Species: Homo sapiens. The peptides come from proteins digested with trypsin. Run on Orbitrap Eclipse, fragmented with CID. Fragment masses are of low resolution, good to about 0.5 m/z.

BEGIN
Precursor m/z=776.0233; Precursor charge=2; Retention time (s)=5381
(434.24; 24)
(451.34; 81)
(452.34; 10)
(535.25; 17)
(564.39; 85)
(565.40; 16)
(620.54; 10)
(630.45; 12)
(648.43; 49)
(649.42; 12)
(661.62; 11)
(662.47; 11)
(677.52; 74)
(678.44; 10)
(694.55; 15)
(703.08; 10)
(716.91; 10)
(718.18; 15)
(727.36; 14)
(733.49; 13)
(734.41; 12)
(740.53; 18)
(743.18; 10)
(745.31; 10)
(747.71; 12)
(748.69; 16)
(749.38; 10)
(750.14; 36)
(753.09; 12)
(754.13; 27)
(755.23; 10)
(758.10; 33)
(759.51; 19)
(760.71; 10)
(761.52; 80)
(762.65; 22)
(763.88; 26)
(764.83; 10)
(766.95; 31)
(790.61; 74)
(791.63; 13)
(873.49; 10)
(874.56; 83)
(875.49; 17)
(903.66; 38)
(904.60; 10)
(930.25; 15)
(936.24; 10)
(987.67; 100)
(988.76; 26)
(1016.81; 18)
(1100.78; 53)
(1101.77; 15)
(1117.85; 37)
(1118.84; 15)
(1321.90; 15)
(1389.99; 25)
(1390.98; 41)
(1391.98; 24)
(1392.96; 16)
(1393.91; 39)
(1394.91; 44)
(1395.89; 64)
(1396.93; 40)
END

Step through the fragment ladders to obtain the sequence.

From precursor m/z 776.0233 and charge 2+, the neutral mass comes to 1550.032 Da.

y ladder, starting at 19.018 for water plus a proton, read from the C-terminus:
y1 451.34: +432.32 = K(+304.21)
y2 564.39: +113.05 = L/I
y3 677.52: +113.13 = L/I
y4 790.61: +113.09 = L/I
y5 903.66: +113.05 = L/I
y6 1016.81: +113.15 = L/I
y7 1117.85: +101.04 = T
The whole peptide (MH+) lies 433.19 above the last y ion, matching E with the terminal +304.21

b ladder as read from the N-terminus, with a proton (1.007) as the base:
b1 434.24: +433.23 = E with the terminal +304.21
b2 535.25: +101.01 = T
b3 648.43: +113.18 = L/I
b4 761.52: +113.09 = L/I
b5 874.56: +113.04 = L/I
b6 987.67: +113.11 = L/I
b7 1100.78: +113.11 = L/I
Delta mass, final b ion to full peptide (MH+ minus water): 432.25 = K(+304.21)

Match = [TMTpro]-ETLILLLK[TMTpro], mass (calc.) = 1550.030 Da. The mass differences alone cannot distinguish L from I.

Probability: 99%
Peak labels: 451.34 [y_1]; 564.39 [y_2]; 677.52 [y_3]; 790.61 [y_4]; 903.66 [y_5]; 1016.81 [y_6]; 1117.85 [y_7]; 434.24 [b_1]; 535.25 [b_2]; 648.43 [b_3]; 761.52 [b_4]; 874.56 [b_5]; 987.67 [b_6]; 1100.78 [b_7]; 630.45 [b_3-H2O]; 620.54 [a_3]; 733.49 [a_4]; 766.95 [precursor-H2O^2+]; 452.34 [y_1 iso1]; 565.40 [y_2 iso1]; 649.42 [b_3 iso1]; 678.44 [y_3 iso1]; 762.65 [b_4 iso1]; 791.63 [y_4 iso1]; 875.49 [b_5 iso1]; 904.60 [y_5 iso1]; 988.76 [b_6 iso1]; 1101.77 [b_7 iso1]; 1118.84 [y_7 iso1]